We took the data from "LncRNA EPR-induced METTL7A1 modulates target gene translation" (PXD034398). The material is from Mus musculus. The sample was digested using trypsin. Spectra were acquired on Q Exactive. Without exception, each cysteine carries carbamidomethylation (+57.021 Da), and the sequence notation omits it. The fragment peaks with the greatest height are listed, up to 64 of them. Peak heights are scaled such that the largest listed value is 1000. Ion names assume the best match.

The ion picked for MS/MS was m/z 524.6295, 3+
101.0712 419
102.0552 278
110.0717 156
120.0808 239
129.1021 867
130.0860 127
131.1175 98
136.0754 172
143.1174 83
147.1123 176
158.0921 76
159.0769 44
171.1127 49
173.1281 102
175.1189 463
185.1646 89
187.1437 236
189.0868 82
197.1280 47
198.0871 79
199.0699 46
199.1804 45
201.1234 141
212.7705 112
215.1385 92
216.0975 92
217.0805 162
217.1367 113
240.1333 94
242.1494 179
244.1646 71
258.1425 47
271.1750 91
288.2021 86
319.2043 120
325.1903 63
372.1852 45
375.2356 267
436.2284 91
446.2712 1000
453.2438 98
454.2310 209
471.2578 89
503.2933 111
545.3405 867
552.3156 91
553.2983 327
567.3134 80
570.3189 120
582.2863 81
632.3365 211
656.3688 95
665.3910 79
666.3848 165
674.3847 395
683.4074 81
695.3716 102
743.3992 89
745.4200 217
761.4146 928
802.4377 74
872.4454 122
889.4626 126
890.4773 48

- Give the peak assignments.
  a1 at 101.0712, imm. E at 102.0552, internal VA-CO at 143.1174, y1-NH3 at 158.0921, internal AS at 159.0769, internal VA at 171.1127, internal SL-CO at 173.1281, y1 at 175.1189, internal SE-CO at 189.0868, internal SE-H2O at 199.0699, internal SL at 201.1234, a2 at 216.0975, internal SE at 217.0805, internal VAS-H2O at 240.1333, internal LQ at 242.1494, internal VAS at 258.1425, y2-NH3 at 271.1750, y2 at 288.2021, b3 at 372.1852, y3 at 375.2356, y8-H2O++ at 436.2284, y4 at 446.2712, b4-H2O at 453.2438, b4-NH3 at 454.2310, b4 at 471.2578, y5 at 545.3405, b5-H2O at 552.3156, b5-NH3 at 553.2983, b5 at 570.3189, y6-H2O at 656.3688, b6-H2O at 665.3910, b6-NH3 at 666.3848, y6 at 674.3847, b6 at 683.4074, y7-H2O at 743.3992, y7 at 761.4146, y8-NH3 at 872.4454, y8 at 889.4626

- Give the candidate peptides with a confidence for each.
  QDKVVLQSEVASLR [very high]

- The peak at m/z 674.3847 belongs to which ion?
  For m/z 674.3847, the assignment is y6: the last 6 residues (EVASLR), charge 1+.

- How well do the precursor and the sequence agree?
  From the calculated m/z, 524.6299, an error of -0.8 ppm follows.

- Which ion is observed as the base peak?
  The ion y4 accounts for m/z 446.2712: the last 4 residues (ASLR), charge 1+.

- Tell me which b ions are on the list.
  b3, b4, b5 and b6.